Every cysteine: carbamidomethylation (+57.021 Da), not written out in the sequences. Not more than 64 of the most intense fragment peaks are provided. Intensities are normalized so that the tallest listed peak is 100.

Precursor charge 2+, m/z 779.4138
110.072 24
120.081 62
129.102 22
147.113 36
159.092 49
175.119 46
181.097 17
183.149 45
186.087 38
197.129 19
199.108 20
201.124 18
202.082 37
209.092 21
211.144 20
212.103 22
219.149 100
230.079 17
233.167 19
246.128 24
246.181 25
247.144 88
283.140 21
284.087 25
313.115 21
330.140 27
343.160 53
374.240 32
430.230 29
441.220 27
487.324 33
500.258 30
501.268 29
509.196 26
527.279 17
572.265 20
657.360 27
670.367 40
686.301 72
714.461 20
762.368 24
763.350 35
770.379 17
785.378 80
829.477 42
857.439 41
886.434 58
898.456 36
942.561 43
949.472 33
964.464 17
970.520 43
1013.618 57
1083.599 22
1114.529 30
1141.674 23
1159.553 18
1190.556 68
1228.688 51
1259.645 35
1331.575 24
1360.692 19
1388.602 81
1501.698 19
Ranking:
- SNQSQALDNLIQVK | secure
PTMs: none; Formula: C65H112N20O24; Share of listed intensity explained: 21%; Bond coverage: 8 of 13; Taxon: Bos taurus; Measured neutral mass: 1556.813 Da; Order taken from the database: S1-N2, S4-A6, D8-L10
What each peak is: 129.102 y1-H2O, 147.113 y1, 202.082 b2, 246.181 y2, 313.115 b3-NH3, 330.140 b3, 343.160 internal LDN, 374.240 y3, 487.324 y4, 670.367 y12-NH3²⁺, 829.477 y7, 942.561 y8, 1228.688 y11

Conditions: Taxonomy: Bos taurus. Experimental condition: strain: Holstein; material: rumen epithelium. For digestion, trypsin was used. Spectra were acquired by HCD fragmentation; the instrument was Q Exactive HF.